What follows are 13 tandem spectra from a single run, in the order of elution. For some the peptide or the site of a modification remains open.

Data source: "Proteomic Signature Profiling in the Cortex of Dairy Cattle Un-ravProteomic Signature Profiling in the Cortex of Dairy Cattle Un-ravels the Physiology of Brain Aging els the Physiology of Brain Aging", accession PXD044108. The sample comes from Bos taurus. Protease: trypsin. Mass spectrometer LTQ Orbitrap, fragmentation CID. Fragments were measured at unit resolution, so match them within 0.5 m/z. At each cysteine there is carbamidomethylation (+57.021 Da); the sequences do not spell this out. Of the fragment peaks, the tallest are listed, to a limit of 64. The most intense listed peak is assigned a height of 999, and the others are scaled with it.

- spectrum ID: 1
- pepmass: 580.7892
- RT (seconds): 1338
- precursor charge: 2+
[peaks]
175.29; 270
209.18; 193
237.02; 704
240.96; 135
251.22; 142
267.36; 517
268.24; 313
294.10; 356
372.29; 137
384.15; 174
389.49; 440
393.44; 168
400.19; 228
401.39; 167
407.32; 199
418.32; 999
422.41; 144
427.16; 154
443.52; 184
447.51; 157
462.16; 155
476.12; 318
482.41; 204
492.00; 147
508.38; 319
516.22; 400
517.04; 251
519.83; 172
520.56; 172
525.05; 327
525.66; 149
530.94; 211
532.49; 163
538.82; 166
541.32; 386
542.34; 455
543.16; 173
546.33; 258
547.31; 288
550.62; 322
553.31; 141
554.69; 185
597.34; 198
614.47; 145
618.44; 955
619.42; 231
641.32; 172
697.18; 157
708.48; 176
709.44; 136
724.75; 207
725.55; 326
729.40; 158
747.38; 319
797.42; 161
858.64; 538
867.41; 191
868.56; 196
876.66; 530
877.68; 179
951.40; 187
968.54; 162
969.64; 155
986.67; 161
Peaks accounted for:
175.29 y1 +R
418.32 y4 +AAT
547.31 y5 +E
618.44 y6 +A
747.38 y7 +E
876.66 y8 +E
614.47 b5
986.67 b9
729.40 y7-H2O
267.36 b2-H2O
597.34 b5-NH3
797.42 b7-NH3
867.41 b8-H2O
968.54 b9-H2O
619.42 y6 iso1
877.68 y8 iso1
Assignment: QREEAEAATR, confident
Elemental formula: C45H77N17O19 | Explained intensity: 33% | Backbone bonds with an ion: 6 of 9 | Protein: Neurofilament heavy polypeptide (NEFH, A0AAA9TL86) | Location: 186-195 | Taxon: Bos taurus

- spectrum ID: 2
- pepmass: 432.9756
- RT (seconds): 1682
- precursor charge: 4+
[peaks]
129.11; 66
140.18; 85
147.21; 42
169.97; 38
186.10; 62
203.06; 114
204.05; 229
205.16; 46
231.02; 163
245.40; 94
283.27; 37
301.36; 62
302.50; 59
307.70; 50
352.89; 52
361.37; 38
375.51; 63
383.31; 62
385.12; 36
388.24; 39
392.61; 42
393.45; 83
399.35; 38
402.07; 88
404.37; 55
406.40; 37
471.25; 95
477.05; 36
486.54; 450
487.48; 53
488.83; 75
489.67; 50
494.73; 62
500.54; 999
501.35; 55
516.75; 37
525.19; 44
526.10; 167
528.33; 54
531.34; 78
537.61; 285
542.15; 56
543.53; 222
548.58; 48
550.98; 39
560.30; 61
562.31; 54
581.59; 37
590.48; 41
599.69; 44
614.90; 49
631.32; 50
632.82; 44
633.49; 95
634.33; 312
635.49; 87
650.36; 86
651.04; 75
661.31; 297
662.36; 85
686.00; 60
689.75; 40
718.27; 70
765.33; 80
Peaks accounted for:
204.05 y2 +GK
402.07 y4 +TP
245.40 y5++ +S
560.30 y6 +A
486.54 y10++
614.90 y12++ +KE
650.36 y13++ +A
500.54 y15+++ +AQ
543.53 y16+++ +E
231.02 b2 +TE
203.06 a2
Assignment: TEAQAKEPGKEASTPGK, confident
Elemental formula: C72H121N21O28 | Explained intensity: 40% | Backbone bonds with an ion: 9 of 16 | Protein: Neurofilament heavy polypeptide (NEFH, A0AAA9TL86) | Location: 1023-1039 | Taxon: Bos taurus

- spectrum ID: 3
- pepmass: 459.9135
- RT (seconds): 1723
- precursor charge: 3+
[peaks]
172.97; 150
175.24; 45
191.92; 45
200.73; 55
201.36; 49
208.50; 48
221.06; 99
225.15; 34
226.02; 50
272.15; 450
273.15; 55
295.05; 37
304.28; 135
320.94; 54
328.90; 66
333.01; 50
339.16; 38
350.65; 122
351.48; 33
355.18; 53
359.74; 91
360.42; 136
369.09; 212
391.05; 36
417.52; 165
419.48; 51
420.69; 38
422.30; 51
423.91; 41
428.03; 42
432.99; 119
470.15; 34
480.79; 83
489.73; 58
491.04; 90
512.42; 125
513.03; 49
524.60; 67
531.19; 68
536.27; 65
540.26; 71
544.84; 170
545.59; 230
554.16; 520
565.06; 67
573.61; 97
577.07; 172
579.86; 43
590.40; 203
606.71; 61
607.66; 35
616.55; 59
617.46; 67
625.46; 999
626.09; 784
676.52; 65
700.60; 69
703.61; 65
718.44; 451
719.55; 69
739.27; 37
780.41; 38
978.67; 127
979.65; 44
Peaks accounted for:
175.24 y1 +R
272.15 y2 +P
780.41 y7
512.42 y9++ +SR
577.07 y10++ +E
625.46 y11++ +P
417.52 y11+++
226.02 b2 +KP
355.18 b3 +E
554.16 b10++
544.84 b10-H2O++
Assignment: KPESRPGPQEPR, confident
Elemental formula: C58H96N20O19 | Explained intensity: 36% | Backbone bonds with an ion: 6 of 11 | Protein: G-protein coupled receptor 37-like 1 (GPR37L1, Q17QD8) | Location: 342-353 | Taxon: Bos taurus

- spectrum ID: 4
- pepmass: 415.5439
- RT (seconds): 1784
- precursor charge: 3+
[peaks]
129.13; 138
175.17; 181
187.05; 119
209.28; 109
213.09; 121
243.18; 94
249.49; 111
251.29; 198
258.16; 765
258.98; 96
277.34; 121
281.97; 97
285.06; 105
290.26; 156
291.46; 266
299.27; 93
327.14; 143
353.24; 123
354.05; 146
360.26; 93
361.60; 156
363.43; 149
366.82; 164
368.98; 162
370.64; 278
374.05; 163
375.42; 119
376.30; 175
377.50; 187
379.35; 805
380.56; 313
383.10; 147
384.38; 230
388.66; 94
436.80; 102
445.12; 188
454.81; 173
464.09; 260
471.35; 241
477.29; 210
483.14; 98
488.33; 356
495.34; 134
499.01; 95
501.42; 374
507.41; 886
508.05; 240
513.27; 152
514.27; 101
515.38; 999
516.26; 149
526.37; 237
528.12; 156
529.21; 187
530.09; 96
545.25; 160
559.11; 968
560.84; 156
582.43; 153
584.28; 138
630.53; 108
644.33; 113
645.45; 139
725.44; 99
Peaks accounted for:
175.17 y1 +R
290.26 y2 +D
515.38 y4 +PK
258.16 y4++
644.33 y5 +E
379.35 y6++ +L
436.80 y7++ +D
501.42 y8++ +E
559.11 y9++ +D
488.33 b4
516.26 y4 iso1
Assignment: KDEDLEPKDR, confident
Elemental formula: C51H85N15O21 | Explained intensity: 36% | Backbone bonds with an ion: 8 of 9 | Protein: Microtubule associated protein 1A (MAP1A, A0A3Q1M9Z4) | Taxon: Bos taurus

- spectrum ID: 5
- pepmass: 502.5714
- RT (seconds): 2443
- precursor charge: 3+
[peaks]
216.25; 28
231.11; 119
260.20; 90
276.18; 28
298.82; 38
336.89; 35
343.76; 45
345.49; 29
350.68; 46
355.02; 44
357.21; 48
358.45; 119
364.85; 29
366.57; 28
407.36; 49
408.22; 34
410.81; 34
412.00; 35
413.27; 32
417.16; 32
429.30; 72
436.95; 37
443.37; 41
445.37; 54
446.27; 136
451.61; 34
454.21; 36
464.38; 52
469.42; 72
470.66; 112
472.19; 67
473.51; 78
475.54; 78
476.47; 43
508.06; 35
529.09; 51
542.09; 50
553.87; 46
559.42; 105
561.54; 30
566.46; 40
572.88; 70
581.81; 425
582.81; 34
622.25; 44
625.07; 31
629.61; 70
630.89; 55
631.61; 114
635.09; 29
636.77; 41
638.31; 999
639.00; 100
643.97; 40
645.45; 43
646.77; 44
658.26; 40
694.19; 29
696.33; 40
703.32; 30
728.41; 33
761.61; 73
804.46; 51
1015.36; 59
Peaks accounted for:
443.37 y4
358.45 y7++ +TGD
581.81 y11++
638.31 y12++ +I
231.11 b2 +TE
446.27 b8++
631.61 b12++
Assignment: TEISEDDTGDKAPK, confident
Elemental formula: C61H100N16O28 | Explained intensity: 41% | Backbone bonds with an ion: 6 of 13 | Protein: Receptor expression-enhancing protein 2 (REEP2, Q2KI30) | Location: 207-220 | Taxon: Bos taurus

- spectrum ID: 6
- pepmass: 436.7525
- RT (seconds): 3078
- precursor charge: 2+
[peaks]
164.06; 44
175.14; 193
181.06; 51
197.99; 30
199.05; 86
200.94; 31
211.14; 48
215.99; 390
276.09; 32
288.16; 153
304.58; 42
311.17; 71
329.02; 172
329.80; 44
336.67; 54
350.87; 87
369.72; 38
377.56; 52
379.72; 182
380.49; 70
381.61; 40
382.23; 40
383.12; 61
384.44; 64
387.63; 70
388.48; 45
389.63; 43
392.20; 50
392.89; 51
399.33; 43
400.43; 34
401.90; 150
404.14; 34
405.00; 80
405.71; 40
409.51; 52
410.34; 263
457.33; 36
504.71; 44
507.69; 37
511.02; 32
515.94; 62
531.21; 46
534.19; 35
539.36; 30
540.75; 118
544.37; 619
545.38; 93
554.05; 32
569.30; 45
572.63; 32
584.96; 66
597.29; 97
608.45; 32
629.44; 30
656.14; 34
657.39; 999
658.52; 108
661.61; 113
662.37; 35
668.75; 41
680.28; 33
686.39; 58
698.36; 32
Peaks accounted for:
175.14 y1 +R
288.16 y2 +L
544.37 y4 +QQ
657.39 y5 +L
215.99 b2 +SQ
329.02 b3 +L
457.33 b4 +Q
698.36 b6 +QL
197.99 b2-H2O
199.05 b2-NH3
311.17 b3-H2O
680.28 b6-H2O
545.38 y4 iso1
658.52 y5 iso1
Assignment: SQLQQLR, confident
Elemental formula: C36H65N13O12 | Explained intensity: 51% | Backbone bonds with an ion: 5 of 6 | Protein: SRC kinase signaling inhibitor 1 (SRCIN1, F1N6S8) | Location: 735-741 | Taxon: Bos taurus

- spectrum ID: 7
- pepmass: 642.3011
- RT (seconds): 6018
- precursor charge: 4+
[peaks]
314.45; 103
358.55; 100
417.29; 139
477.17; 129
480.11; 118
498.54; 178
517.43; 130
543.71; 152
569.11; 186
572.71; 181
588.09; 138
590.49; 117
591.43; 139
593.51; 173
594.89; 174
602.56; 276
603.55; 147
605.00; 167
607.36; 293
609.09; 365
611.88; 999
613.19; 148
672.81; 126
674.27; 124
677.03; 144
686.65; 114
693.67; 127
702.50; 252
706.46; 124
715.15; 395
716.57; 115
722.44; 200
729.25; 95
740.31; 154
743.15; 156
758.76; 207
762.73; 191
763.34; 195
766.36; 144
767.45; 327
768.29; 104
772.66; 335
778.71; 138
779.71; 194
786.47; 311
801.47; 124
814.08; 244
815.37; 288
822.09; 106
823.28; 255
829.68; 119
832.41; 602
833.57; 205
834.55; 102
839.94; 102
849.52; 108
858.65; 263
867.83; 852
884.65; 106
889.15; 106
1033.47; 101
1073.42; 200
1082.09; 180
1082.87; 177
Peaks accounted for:
767.45 y13++
867.83 y15++ +AE
1082.09 y20++
702.50 b8
417.29 b9++ +M
517.43 b11++ +AE
729.25 b14++ +YLF
786.47 b15++ +D
849.52 y8-H2O
1033.47 b11 or y19++
Assignment: KM[Oxidation]GAPGSGMAEYLFDKHTLGHSES, possible; or KMGAPGSGM[Oxidation]AEYLFDKHTLGHSES, unlikely
The peaks do not settle the modification site.

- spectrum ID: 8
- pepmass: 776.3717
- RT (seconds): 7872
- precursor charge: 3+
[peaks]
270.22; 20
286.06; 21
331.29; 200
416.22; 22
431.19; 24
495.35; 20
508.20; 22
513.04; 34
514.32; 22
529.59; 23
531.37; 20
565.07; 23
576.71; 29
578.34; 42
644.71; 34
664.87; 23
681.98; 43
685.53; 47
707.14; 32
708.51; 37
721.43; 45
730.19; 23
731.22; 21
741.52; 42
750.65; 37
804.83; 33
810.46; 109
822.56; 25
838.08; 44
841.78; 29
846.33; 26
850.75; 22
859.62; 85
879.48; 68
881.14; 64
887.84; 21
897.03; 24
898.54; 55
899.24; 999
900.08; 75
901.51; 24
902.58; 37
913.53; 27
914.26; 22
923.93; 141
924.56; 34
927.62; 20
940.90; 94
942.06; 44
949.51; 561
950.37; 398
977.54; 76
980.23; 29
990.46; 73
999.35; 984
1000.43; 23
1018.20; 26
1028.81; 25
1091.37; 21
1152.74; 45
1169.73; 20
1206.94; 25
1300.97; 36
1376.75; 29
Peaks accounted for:
750.65 y6
1152.74 y9 +CLE
707.14 y11++ +FL
850.75 y14++ +GDD
899.24 y15++ +P
949.51 y16++ +T
999.35 y17++ +V
331.29 b3 +CGI
531.37 b5 +VT
685.53 b7 +PG
940.90 y16-H2O++ or y16-NH3++
Assignment: CGIVTPGDDFLCLEGKEFNR, probable
Elemental formula: C100H155N27O33S2 | Explained intensity: 56% | Backbone bonds with an ion: 8 of 19

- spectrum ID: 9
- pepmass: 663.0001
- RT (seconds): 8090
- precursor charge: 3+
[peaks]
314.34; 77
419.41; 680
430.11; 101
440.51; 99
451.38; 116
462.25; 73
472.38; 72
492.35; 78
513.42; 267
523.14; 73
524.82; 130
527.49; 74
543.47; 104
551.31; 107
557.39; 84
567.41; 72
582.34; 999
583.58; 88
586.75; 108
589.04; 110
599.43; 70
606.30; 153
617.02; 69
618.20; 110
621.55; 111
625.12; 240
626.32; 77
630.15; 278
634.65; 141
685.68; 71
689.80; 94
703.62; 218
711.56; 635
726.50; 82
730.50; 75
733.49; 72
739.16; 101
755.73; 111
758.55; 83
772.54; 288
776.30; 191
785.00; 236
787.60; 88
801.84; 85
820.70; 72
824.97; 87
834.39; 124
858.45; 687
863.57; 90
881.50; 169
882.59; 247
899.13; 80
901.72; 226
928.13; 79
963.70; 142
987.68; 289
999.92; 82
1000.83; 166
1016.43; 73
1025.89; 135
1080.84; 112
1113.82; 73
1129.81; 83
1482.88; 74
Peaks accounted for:
419.41 y3 +PFR
582.34 y4 +Y
711.56 y5 +E
858.45 y6 +F
430.11 y6++
987.68 y7 +E
772.54 b7
901.72 b8 +E
451.38 b8++
1000.83 b9 +V
1129.81 b10 +E
703.62 b12++ +FE
785.00 b13++ +Y
599.43 y9-H2O++
527.49 b5-H2O
776.30 b13-H2O++
Assignment: TKSDLNIEVEFEYPFR, probable
Elemental formula: C91H135N21O29 | Explained intensity: 49% | Backbone bonds with an ion: 7 of 15 | Protein: Synaptophysin (SYP, P20488) | Location: 61-76 | Taxon: Bos taurus

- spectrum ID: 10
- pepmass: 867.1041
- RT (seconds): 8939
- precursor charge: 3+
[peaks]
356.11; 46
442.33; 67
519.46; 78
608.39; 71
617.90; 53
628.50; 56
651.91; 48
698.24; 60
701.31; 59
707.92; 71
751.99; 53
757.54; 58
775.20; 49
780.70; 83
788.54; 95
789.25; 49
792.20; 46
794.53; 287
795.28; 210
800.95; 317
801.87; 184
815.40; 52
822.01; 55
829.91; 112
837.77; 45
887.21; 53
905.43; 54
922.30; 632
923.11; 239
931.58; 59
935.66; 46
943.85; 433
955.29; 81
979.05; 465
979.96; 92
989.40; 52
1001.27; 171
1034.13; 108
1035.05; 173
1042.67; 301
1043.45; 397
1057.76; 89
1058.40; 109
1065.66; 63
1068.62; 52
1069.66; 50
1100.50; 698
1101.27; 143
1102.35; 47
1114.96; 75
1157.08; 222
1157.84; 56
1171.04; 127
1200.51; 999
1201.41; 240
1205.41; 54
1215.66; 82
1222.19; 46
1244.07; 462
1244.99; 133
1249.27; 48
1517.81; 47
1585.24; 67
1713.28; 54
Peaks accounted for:
519.46 y4
905.43 y8
1065.66 y9 +C
707.92 y12++ +SYV
800.95 y14++ +GE
922.30 y16++ +LE
1042.67 y18++ +QL
1100.50 y19++ +D
1200.51 y21++ +SL
1244.07 y22++ +S
829.91 y22+++
757.54 b7
794.53 y21-H2O+++
1517.81 b14-NH3
Assignment: ISSLDQLLEGESYVCGSIEPFKK, probable
Elemental formula: C115H183N27O39S | Explained intensity: 43% | Backbone bonds with an ion: 10 of 22 | Protein: non-specific serine/threonine protein kinase (DCLK1, A0ABI0NV47) | Location: 117-139 | Taxon: Bos taurus

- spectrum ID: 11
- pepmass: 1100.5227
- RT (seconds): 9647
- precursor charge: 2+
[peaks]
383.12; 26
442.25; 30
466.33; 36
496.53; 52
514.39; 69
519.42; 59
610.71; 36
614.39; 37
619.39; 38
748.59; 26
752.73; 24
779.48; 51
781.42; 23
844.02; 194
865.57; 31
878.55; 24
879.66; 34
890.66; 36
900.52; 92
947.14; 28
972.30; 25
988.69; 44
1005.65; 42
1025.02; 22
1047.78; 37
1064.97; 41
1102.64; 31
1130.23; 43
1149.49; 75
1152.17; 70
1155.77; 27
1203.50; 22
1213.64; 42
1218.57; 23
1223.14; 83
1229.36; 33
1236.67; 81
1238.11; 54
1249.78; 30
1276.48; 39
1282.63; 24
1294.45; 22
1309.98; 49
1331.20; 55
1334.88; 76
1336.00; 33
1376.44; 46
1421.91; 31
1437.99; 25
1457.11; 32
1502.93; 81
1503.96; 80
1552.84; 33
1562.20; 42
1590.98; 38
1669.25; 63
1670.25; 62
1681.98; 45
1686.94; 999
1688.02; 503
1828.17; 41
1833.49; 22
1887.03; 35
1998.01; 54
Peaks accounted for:
519.42 y4
779.48 y6 +ME
878.55 y7 +V
1334.88 y11
1502.93 y13 +PA
1686.94 y15 +PS
844.02 y15++
900.52 y16++ +L
1887.03 y17 +S
514.39 b5
1421.91 b14
1552.84 b15 +M
1681.98 b16 +E
1998.01 y18-H2O
496.53 b5-H2O
1336.00 y11 iso1
1503.96 y13 iso1
1688.02 y15 iso1
Assignment: SPESLPSPAVEDIVMEWEGK, probable
Elemental formula: C97H150N22O34S | Explained intensity: 58% | Backbone bonds with an ion: 9 of 19 | Protein: Microtubule associated protein 1A (MAP1A, A0A3Q1M9Z4) | Location: 1558-1577 | Taxon: Bos taurus

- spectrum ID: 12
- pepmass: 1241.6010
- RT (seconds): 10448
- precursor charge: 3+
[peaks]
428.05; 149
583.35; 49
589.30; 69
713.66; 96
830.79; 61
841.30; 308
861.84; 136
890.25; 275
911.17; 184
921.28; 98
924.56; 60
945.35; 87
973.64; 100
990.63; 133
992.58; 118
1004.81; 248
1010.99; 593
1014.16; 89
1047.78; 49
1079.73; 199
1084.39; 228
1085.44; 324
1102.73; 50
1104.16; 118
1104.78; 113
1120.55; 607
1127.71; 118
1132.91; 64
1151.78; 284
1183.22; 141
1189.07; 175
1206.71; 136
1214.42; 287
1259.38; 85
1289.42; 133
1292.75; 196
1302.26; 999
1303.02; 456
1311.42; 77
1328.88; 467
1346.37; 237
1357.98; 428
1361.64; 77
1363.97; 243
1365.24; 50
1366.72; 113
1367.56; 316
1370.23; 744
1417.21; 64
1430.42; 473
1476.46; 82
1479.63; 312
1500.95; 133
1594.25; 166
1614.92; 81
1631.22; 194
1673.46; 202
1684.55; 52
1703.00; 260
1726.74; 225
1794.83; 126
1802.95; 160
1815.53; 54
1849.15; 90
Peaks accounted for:
1292.75 y11
1363.97 y12 +A
1010.99 y18++
1104.16 y20++ +SV
1189.07 y22++ +GI
1302.26 y24++ +PE
1366.72 y25++ +E
1417.21 y26++ +T
890.25 b8
1120.55 b10 +TE
1703.00 b16
1346.37 b25++
1151.78 y21-H2O++
1357.98 y25-H2O++
Assignment: ESGMNEEITEPEGISVAVQETEAPYISIACDLIK, probable
Elemental formula: C159H256N38O60S2 | Explained intensity: 35% | Backbone bonds with an ion: 9 of 33 | Protein: Reticulon (RTN4, F1N405) | Location: 679-712 | Taxon: Bos taurus

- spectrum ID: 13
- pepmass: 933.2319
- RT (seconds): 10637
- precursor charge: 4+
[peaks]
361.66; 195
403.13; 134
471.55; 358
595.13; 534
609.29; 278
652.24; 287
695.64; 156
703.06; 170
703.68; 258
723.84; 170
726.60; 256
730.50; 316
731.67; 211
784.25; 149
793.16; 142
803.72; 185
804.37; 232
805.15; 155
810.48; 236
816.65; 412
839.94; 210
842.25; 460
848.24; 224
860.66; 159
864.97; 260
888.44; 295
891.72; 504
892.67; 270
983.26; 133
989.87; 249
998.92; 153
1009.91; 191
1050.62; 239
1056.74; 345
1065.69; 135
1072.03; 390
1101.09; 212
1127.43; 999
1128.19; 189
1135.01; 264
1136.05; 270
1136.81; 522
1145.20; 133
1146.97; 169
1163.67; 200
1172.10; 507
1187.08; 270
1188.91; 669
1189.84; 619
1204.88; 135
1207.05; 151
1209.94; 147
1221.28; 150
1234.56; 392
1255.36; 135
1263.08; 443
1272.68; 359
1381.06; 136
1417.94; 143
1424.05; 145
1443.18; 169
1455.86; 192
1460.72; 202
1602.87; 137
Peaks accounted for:
804.37 y8
891.72 y9 +S
1188.91 y12 +PSL
595.13 y12++
730.50 y15++ +ASL
816.65 y17++ +TA
1424.05 y28++
1602.87 y32++
1460.72 b14
609.29 b6-H2O
1136.05 b22++ or y23++
892.67 y9 iso1
1189.84 y12 iso1
Assignment: EQPGNTVSAGQEDFPSVLLETAASLPSLSPLSAAAFK, probable
Elemental formula: C165H261N41O57 | Explained intensity: 27% | Backbone bonds with an ion: 8 of 36 | Protein: Reticulon (RTN4, F1N405) | Location: 218-254 | Taxon: Bos taurus